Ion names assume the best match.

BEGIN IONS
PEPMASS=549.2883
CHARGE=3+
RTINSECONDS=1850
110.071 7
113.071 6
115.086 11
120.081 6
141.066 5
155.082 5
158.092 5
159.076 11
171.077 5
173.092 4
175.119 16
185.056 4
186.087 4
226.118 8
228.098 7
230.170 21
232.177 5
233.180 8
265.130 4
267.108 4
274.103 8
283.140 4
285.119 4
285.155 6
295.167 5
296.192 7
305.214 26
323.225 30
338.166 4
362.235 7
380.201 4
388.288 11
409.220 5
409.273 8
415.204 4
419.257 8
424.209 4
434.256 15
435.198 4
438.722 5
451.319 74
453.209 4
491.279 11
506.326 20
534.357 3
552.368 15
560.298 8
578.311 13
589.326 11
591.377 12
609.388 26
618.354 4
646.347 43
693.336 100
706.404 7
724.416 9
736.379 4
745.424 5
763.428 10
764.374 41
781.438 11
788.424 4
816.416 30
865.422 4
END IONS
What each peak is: 451.32 y1; 552.37 y2; 609.39 y3; 724.42 y4; 781.44 y5; 434.26 b1; 491.28 b2; 578.31 b3; 693.34 b4; 764.37 b5; 865.42 b6; 534.36 y2-H2O; 591.38 y3-H2O; 296.19 y3-H2O++; 706.40 y4-H2O; 763.43 y5-H2O; 560.30 b3-H2O; 736.38 a5; 141.07 int TG-H2O; 155.08 int AT-H2O; 159.08 int TG; 173.09 int AT; 274.10 int SDA; 305.21 cleaved tag
Candidate peptides:
- [TMTpro]-EGSDATGDGTK[TMTpro]	99%
Modifications: a TMTpro tag on the N-terminus and a TMTpro tag on K11
Formula: C55[13C]14H114N14[15N]4O27
Error: -1.3 ppm
Share of listed intensity explained: 55%
Residues the ladder does not order: none

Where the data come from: The sample derives from Homo sapiens. Digested with trypsin. Note that the data were acquired on Orbitrap Exploris 480 with HCD fragmentation.